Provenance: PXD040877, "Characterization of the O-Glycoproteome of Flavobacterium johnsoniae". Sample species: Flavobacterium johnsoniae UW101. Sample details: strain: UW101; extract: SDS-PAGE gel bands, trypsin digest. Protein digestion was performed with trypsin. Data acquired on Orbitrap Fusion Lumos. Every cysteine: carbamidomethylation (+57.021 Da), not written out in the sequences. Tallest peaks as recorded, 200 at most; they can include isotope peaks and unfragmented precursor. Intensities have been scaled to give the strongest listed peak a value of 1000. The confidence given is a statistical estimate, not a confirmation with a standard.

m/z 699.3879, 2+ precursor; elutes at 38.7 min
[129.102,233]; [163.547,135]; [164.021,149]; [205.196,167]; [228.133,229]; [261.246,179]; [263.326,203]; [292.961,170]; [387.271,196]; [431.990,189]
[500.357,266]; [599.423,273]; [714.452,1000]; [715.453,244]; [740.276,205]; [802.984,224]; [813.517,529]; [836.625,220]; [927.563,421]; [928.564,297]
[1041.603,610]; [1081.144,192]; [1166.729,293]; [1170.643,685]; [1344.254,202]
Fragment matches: y3 +LVR at 387.271, y4 +I at 500.357, y5 +V at 599.423, y6 +D at 714.452, y7 +V at 813.517, y8 +N at 927.563, y9 +N at 1041.603, y10 +E at 1170.643, b2 +IN at 228.133, y6 iso1 at 715.453, y8 iso1 at 928.564
Best candidate: INENNVDVILVR, 99%
Formula: C60H104N18O20
Precursor mass error: -4.4 ppm
Explained intensity: 63%
Backbone bonds with an ion: 8 of 11
Protein: D-isomer specific 2-hydroxyacid dehydrogenase, NAD-binding (Fjoh_2461, A5FH27)
Neutral mass: 1396.761 Da
Termini: one end was not made by the enzyme